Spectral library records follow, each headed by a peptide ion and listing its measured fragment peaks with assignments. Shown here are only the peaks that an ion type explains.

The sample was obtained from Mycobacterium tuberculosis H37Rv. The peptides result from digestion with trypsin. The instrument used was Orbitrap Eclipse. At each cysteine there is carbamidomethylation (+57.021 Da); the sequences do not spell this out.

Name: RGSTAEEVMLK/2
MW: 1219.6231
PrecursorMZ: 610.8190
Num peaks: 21
129.102 36 y1-H2O
130.086 26 y1-NH3
147.112 35 y1
242.187 8 y2-H2O
260.197 37 y2
366.172 11 b7++
391.238 18 y3
415.703 8 b8++
456.223 21 b5-NH3
473.250 5 b5
490.309 9 y4
602.293 23 b6
703.340 9 a7
731.333 100 b7
802.404 24 y7-NH3
830.402 76 b8
933.449 38 a9
944.409 7 b9-NH3
961.441 98 b9
1046.530 31 y10-H2O
1074.527 33 b10
P(correct): 99%

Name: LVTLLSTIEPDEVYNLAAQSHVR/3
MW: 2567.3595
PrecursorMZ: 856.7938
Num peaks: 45
136.076 9 imm Y
175.119 14 y1
185.165 39 a2
187.144 29 internal TL-CO
201.124 7 internal VT
213.086 7 internal PD
213.160 34 b2
215.139 30 internal TL
243.135 6 internal IE
274.187 9 y2
284.161 21 internal LST-H2O
296.198 50 b3-H2O
302.172 7 internal LST
314.208 48 b3
328.223 25 internal TLL
342.131 19 internal EPD
399.296 11 a4
409.282 37 b4-H2O
411.249 8 y3
427.294 23 b4
431.213 7 internal STIE
441.201 14 internal PDEV
498.280 32 y4
512.382 7 a5
522.370 7 b5-H2O
540.380 8 b5
626.341 21 y5
693.865 6 y12++
697.376 46 y6
768.413 68 y7
791.386 9 y14-NH3++
799.902 100 y14++
864.423 27 y15++
881.494 28 y8
920.966 14 y16++
971.489 13 y17++
995.537 46 y9
1006.499 9 y18-NH3++
1015.004 39 y18++
1071.546 23 y19++
1141.566 6 y10-NH3
1158.600 71 y10
1257.674 19 y11
1386.711 7 y12
1598.789 27 y14
P(correct): 99%